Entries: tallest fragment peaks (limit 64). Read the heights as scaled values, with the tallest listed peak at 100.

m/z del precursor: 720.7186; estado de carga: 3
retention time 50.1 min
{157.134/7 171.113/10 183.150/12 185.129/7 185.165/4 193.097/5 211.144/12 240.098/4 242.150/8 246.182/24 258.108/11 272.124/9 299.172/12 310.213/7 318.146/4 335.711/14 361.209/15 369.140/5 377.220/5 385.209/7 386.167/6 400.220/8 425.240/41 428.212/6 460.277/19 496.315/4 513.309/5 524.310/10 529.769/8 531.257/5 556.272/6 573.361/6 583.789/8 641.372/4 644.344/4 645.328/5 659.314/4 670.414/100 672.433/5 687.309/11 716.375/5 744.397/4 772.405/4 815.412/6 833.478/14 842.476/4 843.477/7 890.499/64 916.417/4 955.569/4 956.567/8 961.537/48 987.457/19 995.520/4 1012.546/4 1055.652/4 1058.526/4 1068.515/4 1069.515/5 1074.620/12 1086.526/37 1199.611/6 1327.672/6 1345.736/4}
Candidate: GIQEQMKN[Deamidated]GVLAGYPIVDVK
Reliability: 95%
PTMs: deamidation on N8 | Chemical formula: C96H158N24O30S | Calculated monoisotopic mass: 2159.1296 Da | Mass error: +2.0 ppm | Share of listed intensity explained: 83% | Bond coverage: 16 of 19 | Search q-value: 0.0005 | Protein: Elongation factor G (fusA, Q7N9B2) | Residues: 553-572 | Species: Photorhabdus laumondii | Precursor neutral mass: 2159.134 Da
Matched peaks: 246.182 = y2 | 361.209 = y3 | 460.277 = y4 | 573.361 = y5 | 670.414 = y6 | 335.711 = y6++ | 833.478 = y7 | 890.499 = y8 | 961.537 = y9 | 1074.620 = y10 | 1345.736 = y13 | 995.520 = y18++ | 171.113 = b2 | 299.172 = b3 | 428.212 = b4 | 556.272 = b5 | 687.309 = b6 | 815.412 = b7 | 987.457 = b9 | 1086.526 = b10 | 1199.611 = b11 | 1327.672 = b13 | 1068.515 = b10-H2O | 400.220 = a4 | 659.314 = a6 | 1058.526 = a10 | 157.134 = int LA-CO | 183.150 = int PI-CO | 185.129 = int LA | 211.144 = int PI | 240.098 = int QE-H2O | 242.150 = int IQ | 258.108 = int QE | 272.124 = int N[Deamidated]GV | 310.213 = int PIV | 318.146 = int GYP | 385.209 = int N[Deamidated]GVL | 386.167 = int QEQ | 425.240 = int PIVD | 524.310 = int PIVDV

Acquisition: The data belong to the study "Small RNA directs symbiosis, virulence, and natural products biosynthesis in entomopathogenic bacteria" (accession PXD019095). The biological source of the sample is Photorhabdus laumondii. The enzyme used for digestion was trypsin. The measurements were made on Q Exactive.